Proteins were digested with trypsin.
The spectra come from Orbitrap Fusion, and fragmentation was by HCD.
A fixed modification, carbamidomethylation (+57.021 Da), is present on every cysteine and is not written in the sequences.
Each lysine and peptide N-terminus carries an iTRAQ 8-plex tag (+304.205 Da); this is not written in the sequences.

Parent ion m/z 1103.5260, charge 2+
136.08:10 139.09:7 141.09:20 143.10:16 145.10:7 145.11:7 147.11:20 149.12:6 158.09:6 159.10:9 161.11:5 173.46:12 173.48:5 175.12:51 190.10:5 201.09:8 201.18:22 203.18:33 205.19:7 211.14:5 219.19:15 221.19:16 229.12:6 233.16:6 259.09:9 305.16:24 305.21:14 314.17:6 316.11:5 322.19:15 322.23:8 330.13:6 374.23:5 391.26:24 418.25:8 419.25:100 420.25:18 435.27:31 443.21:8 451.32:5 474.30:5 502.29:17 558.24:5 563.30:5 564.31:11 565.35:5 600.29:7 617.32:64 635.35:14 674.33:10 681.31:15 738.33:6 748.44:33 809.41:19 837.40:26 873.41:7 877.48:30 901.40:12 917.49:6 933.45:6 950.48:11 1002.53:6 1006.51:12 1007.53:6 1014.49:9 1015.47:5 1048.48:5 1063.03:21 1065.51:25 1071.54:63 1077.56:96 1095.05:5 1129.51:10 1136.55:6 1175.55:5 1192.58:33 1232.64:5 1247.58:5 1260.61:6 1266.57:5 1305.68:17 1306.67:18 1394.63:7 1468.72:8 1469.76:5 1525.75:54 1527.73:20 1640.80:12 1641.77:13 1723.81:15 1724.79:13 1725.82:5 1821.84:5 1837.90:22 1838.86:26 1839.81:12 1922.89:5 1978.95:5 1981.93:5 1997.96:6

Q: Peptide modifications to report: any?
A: Yes (oxidation on M2).

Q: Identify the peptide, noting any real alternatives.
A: NM(ox)DGYIDAEELAEIFR
Posterior probability: 99%

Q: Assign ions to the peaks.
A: 136.08 = Y immonium | 158.09 = y1-17 | 175.12 = y1 | 201.09 = int. AE | 229.12 = int. ID | 259.09 = int. EE | 305.16 = y2-17 | 314.17 = int. ELA | 316.11 = int. DAE | 322.19 = y2 | 330.13 = int. AEE | 391.26 = a1 | 418.25 = y3-17 | 419.25 = b1 | 435.27 = y3 | 443.21 = int. AEEL | 564.31 = y4 | 617.32 = b3-64 | 635.35 = y5 | 681.31 = b3 | 738.33 = b4 | 748.44 = y6 | 873.41 = a5 | 877.48 = y7 | 901.40 = b5 | 950.48 = b6-64 | 1006.51 = y8 | 1014.49 = b6 | 1071.54 = precursor-64^2 | 1077.56 = y9 | 1129.51 = b7 | 1136.55 = b8-64 | 1175.55 = y10-17 | 1192.58 = y10 | 1305.68 = y11 | 1306.67 = y11 M+1 | 1468.72 = y12 | 1525.75 = y13 | 1640.80 = y14 | 1723.81 = y15-64

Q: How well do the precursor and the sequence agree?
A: The calculated m/z comes out at 1103.5356, for an error of -8.7 ppm.

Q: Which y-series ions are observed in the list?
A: y1, y2, y3, y4, y5, y6, y7, y8, y9, y10, y11, y12, y13 and y14.